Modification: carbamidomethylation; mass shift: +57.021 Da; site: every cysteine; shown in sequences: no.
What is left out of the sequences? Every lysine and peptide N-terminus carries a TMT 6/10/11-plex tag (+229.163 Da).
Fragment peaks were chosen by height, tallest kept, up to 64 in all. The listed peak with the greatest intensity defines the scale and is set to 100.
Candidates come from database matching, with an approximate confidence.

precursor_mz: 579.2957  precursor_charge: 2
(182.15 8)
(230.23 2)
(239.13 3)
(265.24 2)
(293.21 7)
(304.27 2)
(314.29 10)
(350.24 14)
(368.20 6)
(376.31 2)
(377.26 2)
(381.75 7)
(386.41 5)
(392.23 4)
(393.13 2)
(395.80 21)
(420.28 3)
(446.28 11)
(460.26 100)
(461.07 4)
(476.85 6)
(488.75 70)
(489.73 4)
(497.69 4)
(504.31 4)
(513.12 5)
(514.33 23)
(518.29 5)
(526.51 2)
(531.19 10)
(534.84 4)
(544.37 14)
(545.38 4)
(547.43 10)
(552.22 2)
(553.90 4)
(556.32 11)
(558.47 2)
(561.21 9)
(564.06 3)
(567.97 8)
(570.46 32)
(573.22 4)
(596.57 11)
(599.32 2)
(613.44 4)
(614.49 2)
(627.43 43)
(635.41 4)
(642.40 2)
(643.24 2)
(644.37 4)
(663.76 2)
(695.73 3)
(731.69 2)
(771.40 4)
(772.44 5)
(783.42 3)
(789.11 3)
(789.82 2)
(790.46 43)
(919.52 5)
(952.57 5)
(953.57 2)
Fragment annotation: 182.15 -> y1 +Y, 239.13 -> y2 +G, 368.20 -> y3 +E, 531.19 -> y4 +Y, 644.37 -> y5 +L, 377.26 -> b1 +F, 514.33 -> b2 +H, 627.43 -> b3 +L, 790.46 -> b4 +Y, 395.80 -> b4²⁺, 919.52 -> b5 +E, 460.26 -> b5²⁺, 488.75 -> b6²⁺ +G, 350.24 -> y3-H2O, 772.44 -> b4-H2O, 599.32 -> a3, 570.46 -> parent-H2O²⁺
ID: FHLYEGY [99%]
Modified residues: only the fixed ones
Formula: C54[13C]4H77N10[15N]O14
Calculated monoisotopic mass: 1156.5756 Da
Precursor mass error: +1.1 ppm
Share of listed intensity explained: 64%
Bonds covered: 6 of 6
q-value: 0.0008
Protein match: Purine nucleoside phosphorylase (PAPYR_1748, A0ABQ8UR69)
Protein's organism: Paratrimastix pyriformis
Measured neutral mass: 1156.577 Da
Stretches of unproven order: none

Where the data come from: The analysed material came from Paratrimastix pyriformis. Conditions of this sample: material: cells; tmt channels: differential centrifugation subcellular fractions (LOPIT). The enzyme used for digestion was trypsin. MS2 spectra: CID, acquired on Orbitrap Fusion. Low-resolution MS/MS; allow 0.5 m/z on fragment masses.